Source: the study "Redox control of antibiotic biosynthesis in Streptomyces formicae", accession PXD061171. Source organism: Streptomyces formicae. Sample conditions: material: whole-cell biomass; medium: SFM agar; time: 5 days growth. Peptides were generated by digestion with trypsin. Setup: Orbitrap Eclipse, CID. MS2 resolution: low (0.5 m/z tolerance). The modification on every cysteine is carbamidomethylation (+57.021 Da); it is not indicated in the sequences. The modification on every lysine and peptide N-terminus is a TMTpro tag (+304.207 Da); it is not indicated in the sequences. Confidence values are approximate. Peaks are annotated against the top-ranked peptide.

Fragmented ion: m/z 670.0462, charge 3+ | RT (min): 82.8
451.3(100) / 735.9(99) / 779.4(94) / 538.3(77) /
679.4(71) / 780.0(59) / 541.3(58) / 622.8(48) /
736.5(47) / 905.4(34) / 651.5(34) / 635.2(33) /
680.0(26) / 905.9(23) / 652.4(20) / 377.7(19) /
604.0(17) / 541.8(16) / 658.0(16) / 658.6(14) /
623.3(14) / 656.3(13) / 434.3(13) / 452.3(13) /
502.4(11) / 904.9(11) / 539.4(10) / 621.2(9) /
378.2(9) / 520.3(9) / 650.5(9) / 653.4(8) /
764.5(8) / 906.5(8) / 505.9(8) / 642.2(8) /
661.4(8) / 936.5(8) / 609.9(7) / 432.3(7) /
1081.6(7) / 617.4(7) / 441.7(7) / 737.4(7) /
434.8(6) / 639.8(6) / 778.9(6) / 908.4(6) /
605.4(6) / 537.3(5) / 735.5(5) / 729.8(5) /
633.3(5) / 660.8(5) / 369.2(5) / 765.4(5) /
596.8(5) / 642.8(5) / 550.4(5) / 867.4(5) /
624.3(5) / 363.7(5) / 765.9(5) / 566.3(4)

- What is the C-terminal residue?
  Lysine [K].

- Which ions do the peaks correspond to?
  451.3  y1 +K
538.3  y2 +S
651.5  y3 +L
764.5  y4 +I
505.9  b6^2+
1081.6  b7 +A
541.3  b7^2+
622.8  b8^2+ +Y
679.4  b9^2+ +I
735.9  b10^2+ +L
779.4  b11^2+ +S
434.3  y1-NH3
520.3  y2-H2O
633.3  y3-H2O
378.2  a1
452.3  y1 iso1
539.4  y2 iso1

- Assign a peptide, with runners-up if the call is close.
  TEFEAQAYILSK
Confidence in the match: 0.99
Close rivals: none

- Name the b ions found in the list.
  b6, b7, b8, b9, b10 and b11.